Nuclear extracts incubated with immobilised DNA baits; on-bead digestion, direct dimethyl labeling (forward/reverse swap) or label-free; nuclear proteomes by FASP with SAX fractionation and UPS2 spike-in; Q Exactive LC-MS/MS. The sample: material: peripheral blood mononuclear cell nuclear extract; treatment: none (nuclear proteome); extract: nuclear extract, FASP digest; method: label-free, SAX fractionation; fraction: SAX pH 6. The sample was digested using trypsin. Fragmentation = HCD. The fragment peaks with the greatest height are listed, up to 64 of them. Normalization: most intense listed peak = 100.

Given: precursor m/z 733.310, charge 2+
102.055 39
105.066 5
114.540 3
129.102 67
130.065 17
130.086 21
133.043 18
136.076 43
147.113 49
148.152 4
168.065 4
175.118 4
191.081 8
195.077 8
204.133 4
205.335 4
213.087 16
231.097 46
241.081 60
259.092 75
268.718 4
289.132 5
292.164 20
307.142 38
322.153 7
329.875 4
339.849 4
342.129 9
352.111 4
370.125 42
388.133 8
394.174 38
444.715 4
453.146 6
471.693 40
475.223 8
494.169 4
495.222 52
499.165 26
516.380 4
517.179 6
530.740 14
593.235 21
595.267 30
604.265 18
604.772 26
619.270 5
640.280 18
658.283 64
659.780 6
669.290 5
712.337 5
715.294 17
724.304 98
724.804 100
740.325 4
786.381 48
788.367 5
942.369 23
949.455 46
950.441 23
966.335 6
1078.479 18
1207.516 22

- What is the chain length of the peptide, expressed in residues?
  11 residues in total.

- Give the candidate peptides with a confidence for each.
  EEEEYKYTSC(+57.02)K, 99%

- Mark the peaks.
  102.06  a1
129.10  y1-H2O
130.09  y1-NH3
133.04  imm. C(cam)
136.08  imm. Y
147.11  y1
231.10  a2
241.08  b2-H2O
259.09  b2
289.13  y2-H2O
292.16  internal-YK
307.14  y2
370.13  b3-H2O
388.13  b3
394.17  y3
475.22  y7++
495.22  y4
499.17  b4-H2O
517.18  b4
530.74  y8-H2O++
595.27  y9-H2O++
604.27  y9++
604.77  y9++ M+1
640.28  y5-H2O
658.28  y5
659.78  y10-H2O++
724.30  precursor-H2O++
724.80  precursor-NH3++
786.38  y6
949.46  y7
1078.48  y8
1207.52  y9